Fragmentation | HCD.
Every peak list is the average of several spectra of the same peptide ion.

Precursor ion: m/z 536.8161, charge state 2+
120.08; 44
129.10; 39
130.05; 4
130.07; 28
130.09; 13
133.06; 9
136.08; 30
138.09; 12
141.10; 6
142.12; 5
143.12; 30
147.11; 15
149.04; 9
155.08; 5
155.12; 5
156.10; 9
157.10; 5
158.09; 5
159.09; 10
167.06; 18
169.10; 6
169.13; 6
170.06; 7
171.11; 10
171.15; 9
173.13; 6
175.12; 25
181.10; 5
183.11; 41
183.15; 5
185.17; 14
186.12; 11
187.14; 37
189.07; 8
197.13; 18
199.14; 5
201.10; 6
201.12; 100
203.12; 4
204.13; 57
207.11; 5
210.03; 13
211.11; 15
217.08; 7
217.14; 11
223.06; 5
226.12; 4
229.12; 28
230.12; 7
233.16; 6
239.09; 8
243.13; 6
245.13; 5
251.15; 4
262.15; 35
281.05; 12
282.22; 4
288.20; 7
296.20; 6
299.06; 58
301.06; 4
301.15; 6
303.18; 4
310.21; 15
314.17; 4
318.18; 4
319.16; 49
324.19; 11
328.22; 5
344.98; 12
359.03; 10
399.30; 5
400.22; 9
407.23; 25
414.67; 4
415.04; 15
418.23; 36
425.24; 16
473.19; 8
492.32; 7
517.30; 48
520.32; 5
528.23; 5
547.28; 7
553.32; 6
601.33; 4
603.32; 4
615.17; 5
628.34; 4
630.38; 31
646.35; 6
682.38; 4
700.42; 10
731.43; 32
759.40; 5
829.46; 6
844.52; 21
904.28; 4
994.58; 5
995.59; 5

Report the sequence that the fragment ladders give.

Precursor m/z = 536.8161, charge = 2+, neutral mass = 1071.618 Da.

y series | from C-terminus | start H2O + H+ (19.018):
y1 147.11: +128.09 = K
y2 204.13: +57.02 = G
y3 319.16: +115.03 = D
y4 418.23: +99.07 = V
y5 517.30: +99.07 = V
y6 630.38: +113.08 = L/I
y7 731.43: +101.05 = T
y8 844.52: +113.09 = L/I
MH+ exceeds the last y ion by 228.10, corresponding to a gap (could be D + L/I, or E + V, or M + P, or N + N, in either order)

Reading, N- to C-terminus: {228.10}LTLVVDGK (unresolved stretches are given as masses). Mass does not tell L from I, so L stands for either.

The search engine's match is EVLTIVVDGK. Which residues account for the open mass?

EV weighs 228.111, for the gap of 228.10.
The peptide's calculated mass is 1071.618 Da.

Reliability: 0.99
Ion assignments:
201.12,a2
204.13,y2
319.16,y3
517.30,y5
129.10,y1-18
418.23,y4
731.43,y7
630.38,y6
229.12,b2
844.52,y8
425.24,b4-18
310.21,internal LTI-18
211.11,b2-18
147.11,y1
130.09,y1-17
324.19,b3-18
186.12,y2-18
400.22,y4-18
301.15,y3-18
328.22,internal LTI
314.17,internal VVD